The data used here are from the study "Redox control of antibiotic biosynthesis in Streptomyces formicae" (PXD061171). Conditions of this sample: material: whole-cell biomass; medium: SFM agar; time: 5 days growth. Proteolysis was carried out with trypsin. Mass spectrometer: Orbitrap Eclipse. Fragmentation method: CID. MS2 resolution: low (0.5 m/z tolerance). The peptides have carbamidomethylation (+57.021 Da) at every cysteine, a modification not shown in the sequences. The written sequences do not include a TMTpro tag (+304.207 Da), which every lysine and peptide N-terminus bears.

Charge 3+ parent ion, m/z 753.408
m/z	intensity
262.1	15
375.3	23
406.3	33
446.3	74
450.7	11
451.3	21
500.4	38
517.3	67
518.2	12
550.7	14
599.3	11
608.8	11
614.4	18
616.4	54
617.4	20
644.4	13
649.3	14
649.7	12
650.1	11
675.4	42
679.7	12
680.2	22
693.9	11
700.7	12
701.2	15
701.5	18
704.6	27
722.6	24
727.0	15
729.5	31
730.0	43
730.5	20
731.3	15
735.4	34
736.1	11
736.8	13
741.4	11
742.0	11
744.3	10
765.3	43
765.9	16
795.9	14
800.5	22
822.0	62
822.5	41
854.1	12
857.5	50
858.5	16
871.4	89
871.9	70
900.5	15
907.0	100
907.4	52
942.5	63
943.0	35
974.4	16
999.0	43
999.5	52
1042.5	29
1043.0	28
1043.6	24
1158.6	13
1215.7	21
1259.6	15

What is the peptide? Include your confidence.
* TPGDPQVTDWGALVAAISR (confidence 0.99)

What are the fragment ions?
[(262.1, "y2"), (375.3, "y3"), (406.3, "b1"), (446.3, "y4"), (517.3, "y5"), (518.2, "y5 13C"), (599.3, "b9-H2O^2+ or y6-NH3"), (616.4, "y6"), (617.4, "y6 13C"), (675.4, "b4"), (680.2, "y13^2+"), (701.5, "b10^2+"), (729.5, "y7"), (730.0, "b11^2+"), (765.3, "b12^2+"), (800.5, "y8"), (822.0, "b13^2+"), (857.5, "y9"), (858.5, "y9 13C"), (871.4, "b14^2+"), (900.5, "b6"), (907.0, "b15^2+"), (942.5, "b16^2+"), (999.0, "b17^2+"), (999.5, "b7"), (1042.5, "b18^2+"), (1158.6, "y11"), (1215.7, "b9"), (1259.6, "y12")]